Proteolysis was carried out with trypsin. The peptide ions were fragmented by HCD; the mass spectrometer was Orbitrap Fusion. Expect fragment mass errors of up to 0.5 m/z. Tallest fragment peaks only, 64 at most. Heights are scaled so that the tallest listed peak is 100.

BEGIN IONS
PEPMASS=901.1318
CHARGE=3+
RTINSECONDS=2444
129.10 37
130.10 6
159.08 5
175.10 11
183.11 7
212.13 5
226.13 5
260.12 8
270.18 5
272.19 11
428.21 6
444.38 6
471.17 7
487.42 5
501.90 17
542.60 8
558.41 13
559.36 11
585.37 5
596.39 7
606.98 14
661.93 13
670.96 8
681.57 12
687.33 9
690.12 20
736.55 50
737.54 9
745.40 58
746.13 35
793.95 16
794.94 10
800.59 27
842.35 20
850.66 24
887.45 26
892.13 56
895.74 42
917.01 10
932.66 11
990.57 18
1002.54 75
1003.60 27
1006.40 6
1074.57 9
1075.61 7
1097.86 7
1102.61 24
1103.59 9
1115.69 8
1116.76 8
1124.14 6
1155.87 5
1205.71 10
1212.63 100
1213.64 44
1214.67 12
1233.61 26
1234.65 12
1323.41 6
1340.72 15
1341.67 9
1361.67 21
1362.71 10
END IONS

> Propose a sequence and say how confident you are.
IRSNSEISSQMKQPLPTNMPSISR - 0.99

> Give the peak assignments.
175.10 y(1)
270.18 b(2)
471.17 b(4)
501.90 y(9)²⁺
558.41 b(5) or y(10)²⁺
559.36 y(5)
606.98 y(11)²⁺
661.93 y(12)-H2O²⁺
670.96 y(12)²⁺
681.57 b(12)²⁺
687.33 b(6)
736.55 b(13)-H2O²⁺
745.40 b(13)²⁺
793.95 b(14)²⁺
800.59 y(14)²⁺ or b(7)
850.66 b(15)²⁺
887.45 b(8)
1002.54 y(9)
1003.60 y(9) isotope
1006.40 b(18)²⁺
1074.57 a(10)
1102.61 b(10)
1103.59 b(10) isotope
1115.69 y(10)
1212.63 y(11)
1213.64 y(11) isotope
1233.61 b(11)
1234.65 b(11) isotope
1340.72 y(12)
1341.67 y(12) isotope
1361.67 b(12)
1362.71 b(12) isotope

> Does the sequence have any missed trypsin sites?
2, located after R2 and K12.